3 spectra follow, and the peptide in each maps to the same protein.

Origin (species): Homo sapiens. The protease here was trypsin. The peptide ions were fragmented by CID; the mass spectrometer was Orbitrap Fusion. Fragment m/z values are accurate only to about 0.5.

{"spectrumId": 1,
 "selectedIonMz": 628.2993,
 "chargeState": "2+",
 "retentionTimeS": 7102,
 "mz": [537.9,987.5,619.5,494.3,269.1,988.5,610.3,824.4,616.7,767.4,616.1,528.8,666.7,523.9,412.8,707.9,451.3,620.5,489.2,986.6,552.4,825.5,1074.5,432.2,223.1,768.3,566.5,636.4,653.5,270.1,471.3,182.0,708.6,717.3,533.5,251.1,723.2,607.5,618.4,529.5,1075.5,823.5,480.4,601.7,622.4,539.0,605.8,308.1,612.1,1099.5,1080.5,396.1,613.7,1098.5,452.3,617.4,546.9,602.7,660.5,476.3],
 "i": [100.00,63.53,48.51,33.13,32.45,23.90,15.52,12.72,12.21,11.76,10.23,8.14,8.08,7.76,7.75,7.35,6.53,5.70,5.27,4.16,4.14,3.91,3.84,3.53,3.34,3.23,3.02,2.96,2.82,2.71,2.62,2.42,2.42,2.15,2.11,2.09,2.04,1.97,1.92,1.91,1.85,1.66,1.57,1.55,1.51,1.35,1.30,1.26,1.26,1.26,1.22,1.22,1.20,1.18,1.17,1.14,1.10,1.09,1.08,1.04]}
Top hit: (tmtpro)-GGGGSFGYSY, probability 0.99
Interpreted peaks: {"182.0": "y1", "251.1": "y2-H2O", "269.1": "y2", "432.2": "y3", "471.3": "y4-H2O", "489.2": "y4", "533.5": "b4", "619.5": "p-H2O^2", "636.4": "y5", "723.2": "y6", "767.4": "b6", "768.3": "b6 iso1", "824.4": "b7", "825.5": "b7 iso1", "987.5": "b8", "988.5": "b8 iso1", "1074.5": "b9", "1075.5": "b9 iso1"}

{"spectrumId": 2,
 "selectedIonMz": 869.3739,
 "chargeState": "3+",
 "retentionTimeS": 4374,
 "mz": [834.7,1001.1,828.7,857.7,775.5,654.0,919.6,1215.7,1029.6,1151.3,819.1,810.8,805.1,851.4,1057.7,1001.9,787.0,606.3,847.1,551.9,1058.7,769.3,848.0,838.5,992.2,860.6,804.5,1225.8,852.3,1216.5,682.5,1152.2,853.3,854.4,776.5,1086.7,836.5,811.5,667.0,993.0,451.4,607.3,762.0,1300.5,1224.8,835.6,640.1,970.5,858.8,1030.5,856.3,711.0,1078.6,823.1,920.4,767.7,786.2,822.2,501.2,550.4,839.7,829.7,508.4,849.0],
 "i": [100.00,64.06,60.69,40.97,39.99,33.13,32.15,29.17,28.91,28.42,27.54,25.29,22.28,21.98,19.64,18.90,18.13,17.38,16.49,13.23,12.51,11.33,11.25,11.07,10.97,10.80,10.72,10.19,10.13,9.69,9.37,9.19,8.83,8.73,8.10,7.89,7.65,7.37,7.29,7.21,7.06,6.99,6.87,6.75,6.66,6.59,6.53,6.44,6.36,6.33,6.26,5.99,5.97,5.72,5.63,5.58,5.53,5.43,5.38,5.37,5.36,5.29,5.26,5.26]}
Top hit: (tmtpro)-GGSGGSHGGGSGFGGESGGSYGGGEEAS, probability 0.99
Interpreted peaks: {"451.4": "b8^2", "508.4": "b10^2", "551.9": "b11^2", "606.3": "y7", "607.3": "y7 iso1", "654.0": "b13^2", "682.5": "b14^2", "711.0": "b15^2", "769.3": "y8", "775.5": "b16^2", "819.1": "b17^2", "838.5": "b18-H2O^2 or y9-H2O", "856.3": "y9", "919.6": "b20^2", "970.5": "y11", "992.2": "b21-H2O^2", "1001.1": "b21^2", "1029.6": "b22^2", "1057.7": "y12 or b23^2", "1086.7": "b24^2", "1151.3": "b25^2", "1215.7": "b26^2", "1300.5": "y15"}

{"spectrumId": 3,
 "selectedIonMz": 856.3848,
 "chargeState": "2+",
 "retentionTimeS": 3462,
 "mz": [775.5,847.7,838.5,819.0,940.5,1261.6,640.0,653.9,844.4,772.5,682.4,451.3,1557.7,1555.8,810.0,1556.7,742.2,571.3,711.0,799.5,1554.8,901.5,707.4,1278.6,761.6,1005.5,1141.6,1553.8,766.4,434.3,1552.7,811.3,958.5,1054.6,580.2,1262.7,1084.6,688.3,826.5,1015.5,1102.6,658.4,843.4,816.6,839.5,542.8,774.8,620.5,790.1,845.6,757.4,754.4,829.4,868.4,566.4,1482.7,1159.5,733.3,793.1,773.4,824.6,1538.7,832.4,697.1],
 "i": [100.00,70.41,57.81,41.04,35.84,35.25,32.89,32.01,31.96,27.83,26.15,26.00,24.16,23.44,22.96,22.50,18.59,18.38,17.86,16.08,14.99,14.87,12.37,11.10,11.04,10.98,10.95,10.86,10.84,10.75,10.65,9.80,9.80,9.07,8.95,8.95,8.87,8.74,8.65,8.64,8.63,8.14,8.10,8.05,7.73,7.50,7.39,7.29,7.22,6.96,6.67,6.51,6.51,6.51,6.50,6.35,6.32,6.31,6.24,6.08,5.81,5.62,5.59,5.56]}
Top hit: (tmtpro)-GGSGGSHGGGSGFGGESG, probability 0.99
Interpreted peaks: {"566.4": "y14-H2O^2", "620.5": "b5", "653.9": "b13^2", "682.4": "b14^2", "697.1": "y8", "707.4": "b6", "711.0": "b15^2", "754.4": "y9", "775.5": "b16^2", "793.1": "y10-H2O", "811.3": "y10", "816.6": "a7", "819.0": "b17^2", "826.5": "b7-H2O", "844.4": "b7", "845.6": "b7 iso1", "847.7": "p-H2O^2", "868.4": "y11", "901.5": "b8", "940.5": "b9-H2O", "958.5": "b9", "1005.5": "y12", "1015.5": "b10", "1084.6": "b11-H2O", "1102.6": "b11", "1141.6": "b12-H2O", "1159.5": "b12", "1278.6": "a13"}

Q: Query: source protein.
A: Keratin, type I cytoskeletal 9 (KRT9, P35527).

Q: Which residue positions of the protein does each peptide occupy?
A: GGGGSFGYSY (64-73), GGSGGSHGGGSGFGGESG (580-597), GGSGGSHGGGSGFGGESGGSYGGGEEAS (580-607).

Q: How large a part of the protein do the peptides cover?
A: Sequence coverage: 38/623 residues, 6%.